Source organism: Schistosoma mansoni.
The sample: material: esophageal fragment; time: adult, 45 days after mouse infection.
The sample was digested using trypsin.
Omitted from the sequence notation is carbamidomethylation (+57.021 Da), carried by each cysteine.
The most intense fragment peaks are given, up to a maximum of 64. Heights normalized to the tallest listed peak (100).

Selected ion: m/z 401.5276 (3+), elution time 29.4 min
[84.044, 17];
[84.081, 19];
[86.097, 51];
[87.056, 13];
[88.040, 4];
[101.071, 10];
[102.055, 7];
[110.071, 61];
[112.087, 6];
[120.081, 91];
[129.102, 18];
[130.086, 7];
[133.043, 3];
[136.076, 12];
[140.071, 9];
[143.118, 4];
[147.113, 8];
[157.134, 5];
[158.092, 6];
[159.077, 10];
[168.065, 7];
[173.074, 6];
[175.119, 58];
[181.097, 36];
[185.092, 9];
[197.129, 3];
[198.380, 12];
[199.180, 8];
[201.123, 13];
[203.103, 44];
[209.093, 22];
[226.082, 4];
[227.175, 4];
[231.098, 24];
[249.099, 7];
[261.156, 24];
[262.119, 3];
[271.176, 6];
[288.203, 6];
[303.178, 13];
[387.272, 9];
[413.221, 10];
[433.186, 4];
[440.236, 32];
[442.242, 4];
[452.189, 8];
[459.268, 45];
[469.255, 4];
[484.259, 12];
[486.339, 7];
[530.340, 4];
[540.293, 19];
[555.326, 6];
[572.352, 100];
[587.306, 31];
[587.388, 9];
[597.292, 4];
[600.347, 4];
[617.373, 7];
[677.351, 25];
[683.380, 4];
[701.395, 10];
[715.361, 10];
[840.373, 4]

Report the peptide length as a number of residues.
9 residues in total.

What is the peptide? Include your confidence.
EPFNQFHQR
Reliability: high

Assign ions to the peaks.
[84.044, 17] imm(E-H2O);
[84.081, 19] unassigned;
[86.097, 51] unassigned;
[87.056, 13] imm(N);
[88.040, 4] unassigned;
[101.071, 10] imm(Q);
[102.055, 7] a1;
[110.071, 61] imm(H);
[112.087, 6] imm(R-NH3);
[120.081, 91] imm(F);
[129.102, 18] unassigned;
[130.086, 7] unassigned;
[133.043, 3] unassigned;
[136.076, 12] unassigned;
[140.071, 9] unassigned;
[143.118, 4] unassigned;
[147.113, 8] unassigned;
[157.134, 5] unassigned;
[158.092, 6] y1-NH3;
[159.077, 10] unassigned;
[168.065, 7] unassigned;
[173.074, 6] unassigned;
[175.119, 58] y1;
[181.097, 36] unassigned;
[185.092, 9] unassigned;
[197.129, 3] unassigned;
[198.380, 12] unassigned;
[199.180, 8] unassigned;
[201.123, 13] unassigned;
[203.103, 44] unassigned;
[209.093, 22] b2-H2O;
[226.082, 4] unassigned;
[227.175, 4] unassigned;
[231.098, 24] unassigned;
[249.099, 7] unassigned;
[261.156, 24] unassigned;
[262.119, 3] unassigned;
[271.176, 6] unassigned;
[288.203, 6] unassigned;
[303.178, 13] y2;
[387.272, 9] unassigned;
[413.221, 10] unassigned;
[433.186, 4] unassigned;
[440.236, 32] y3;
[442.242, 4] unassigned;
[452.189, 8] unassigned;
[459.268, 45] unassigned;
[469.255, 4] unassigned;
[484.259, 12] unassigned;
[486.339, 7] unassigned;
[530.340, 4] unassigned;
[540.293, 19] unassigned;
[555.326, 6] unassigned;
[572.352, 100] unassigned;
[587.306, 31] y4;
[587.388, 9] unassigned;
[597.292, 4] unassigned;
[600.347, 4] unassigned;
[617.373, 7] unassigned;
[677.351, 25] unassigned;
[683.380, 4] unassigned;
[701.395, 10] unassigned;
[715.361, 10] y5;
[840.373, 4] unassigned

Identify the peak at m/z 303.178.
Ion: y2. m/z: 303.178. Corresponds to the last 2 residues (QR), charge 1+.